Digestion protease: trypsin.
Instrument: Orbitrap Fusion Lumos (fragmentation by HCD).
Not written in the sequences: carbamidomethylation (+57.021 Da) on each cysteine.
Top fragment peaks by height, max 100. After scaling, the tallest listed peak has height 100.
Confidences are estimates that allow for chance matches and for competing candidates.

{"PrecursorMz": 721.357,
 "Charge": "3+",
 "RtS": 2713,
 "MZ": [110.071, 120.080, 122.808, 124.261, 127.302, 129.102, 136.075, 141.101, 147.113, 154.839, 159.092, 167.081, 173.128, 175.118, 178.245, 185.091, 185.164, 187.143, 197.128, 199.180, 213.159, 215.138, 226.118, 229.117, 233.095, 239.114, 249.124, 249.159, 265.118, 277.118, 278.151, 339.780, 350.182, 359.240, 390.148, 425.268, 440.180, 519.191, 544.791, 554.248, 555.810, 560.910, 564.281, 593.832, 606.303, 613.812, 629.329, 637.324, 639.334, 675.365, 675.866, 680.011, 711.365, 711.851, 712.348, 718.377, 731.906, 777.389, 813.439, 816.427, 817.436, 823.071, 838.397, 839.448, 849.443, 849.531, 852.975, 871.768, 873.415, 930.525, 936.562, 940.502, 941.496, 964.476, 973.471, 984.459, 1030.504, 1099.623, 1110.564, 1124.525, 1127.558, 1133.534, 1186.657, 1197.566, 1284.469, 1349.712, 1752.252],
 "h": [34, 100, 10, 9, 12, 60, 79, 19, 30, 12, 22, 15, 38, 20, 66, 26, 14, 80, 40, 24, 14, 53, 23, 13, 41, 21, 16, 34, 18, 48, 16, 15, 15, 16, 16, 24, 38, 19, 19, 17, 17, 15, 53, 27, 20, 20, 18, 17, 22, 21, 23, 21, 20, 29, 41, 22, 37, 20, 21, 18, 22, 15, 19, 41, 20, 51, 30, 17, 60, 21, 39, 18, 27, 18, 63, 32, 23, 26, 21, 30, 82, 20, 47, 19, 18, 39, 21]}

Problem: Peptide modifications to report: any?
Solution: None to report.

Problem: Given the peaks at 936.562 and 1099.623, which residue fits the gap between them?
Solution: The observed gap, 163.061, agrees with the residue mass of tyrosine (Y), 163.063.

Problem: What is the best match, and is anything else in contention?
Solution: EMFEYLYSYSPLHNLKK (prob. 0.98)

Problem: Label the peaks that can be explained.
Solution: 147.113 is y1, 849.531 is y7, 425.268 is y7++, 936.562 is y8, 1099.623 is y9, 1186.657 is y10, 593.832 is y10++, 1349.712 is y11, 675.365 is y11++, 731.906 is y12++, 813.439 is y13++, 129.102 is y1-H2O, 390.148 is b3-H2O, 519.191 is b4-H2O, 233.095 is a2, 440.180 is FEY internal, 110.071 is imm H, 120.080 is imm F, 136.075 is imm Y, 675.866 is y11++ iso1

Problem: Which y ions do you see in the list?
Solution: y1, y7, y8, y9, y10, y11, y12 and y13.

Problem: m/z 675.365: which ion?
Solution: It is y11++ at m/z 675.365: the last 11 residues (YSYSPLHNLKK), charge 2+.

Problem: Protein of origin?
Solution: prolyl oligopeptidase (D2S45_03115, A0A3R8HQD1), residues 606 to 622 (shared; other genes: 13).